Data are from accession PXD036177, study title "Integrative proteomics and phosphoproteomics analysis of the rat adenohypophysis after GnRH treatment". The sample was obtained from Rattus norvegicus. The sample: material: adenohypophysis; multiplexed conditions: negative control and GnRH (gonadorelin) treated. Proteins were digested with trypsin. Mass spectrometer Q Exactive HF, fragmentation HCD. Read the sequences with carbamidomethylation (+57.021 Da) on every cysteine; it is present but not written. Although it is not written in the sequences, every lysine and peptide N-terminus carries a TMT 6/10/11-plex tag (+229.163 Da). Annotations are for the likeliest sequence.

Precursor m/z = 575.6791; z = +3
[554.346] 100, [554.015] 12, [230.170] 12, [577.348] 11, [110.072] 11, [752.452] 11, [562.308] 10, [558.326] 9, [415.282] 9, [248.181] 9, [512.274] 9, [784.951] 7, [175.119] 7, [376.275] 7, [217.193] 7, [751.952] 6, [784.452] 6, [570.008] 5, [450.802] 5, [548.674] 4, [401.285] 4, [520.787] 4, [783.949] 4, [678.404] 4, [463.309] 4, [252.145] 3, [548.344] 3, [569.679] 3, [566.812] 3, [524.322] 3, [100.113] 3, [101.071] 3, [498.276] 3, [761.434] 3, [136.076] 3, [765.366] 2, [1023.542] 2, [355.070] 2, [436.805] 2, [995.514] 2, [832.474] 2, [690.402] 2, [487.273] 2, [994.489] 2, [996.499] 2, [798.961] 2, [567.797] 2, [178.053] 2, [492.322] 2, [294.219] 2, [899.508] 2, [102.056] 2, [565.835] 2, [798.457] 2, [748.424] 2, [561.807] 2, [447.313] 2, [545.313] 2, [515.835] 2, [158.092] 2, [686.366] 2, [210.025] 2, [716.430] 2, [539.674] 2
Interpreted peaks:
  102.056 Imm-E
  230.170 cleaved tag
  294.219 b1²⁺
  376.275 y1
  415.282 b3²⁺
  450.802 b4²⁺
  463.309 y2
  524.322 b5²⁺
  554.346 precursor-CH4SO³⁺
  565.835 b6-H2O²⁺
  569.679 precursor-H2O³⁺
  570.008 precursor-NH3³⁺
  577.348 y3
  678.404 y4
  761.434 y5-CH4SO
  832.474 y6-CH4SO
Sequences that fit:
1. KLEAM(ox)TNSK (90%)
Molecular formula: C66[13C]12H136N15[15N]3O22S | Calculated mass: 1724.0111 Da | Mass error: +2.5 ppm | Explained intensity: 48% | Bond coverage: 7 of 8 | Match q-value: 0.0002 | Measured neutral mass: 1724.015 Da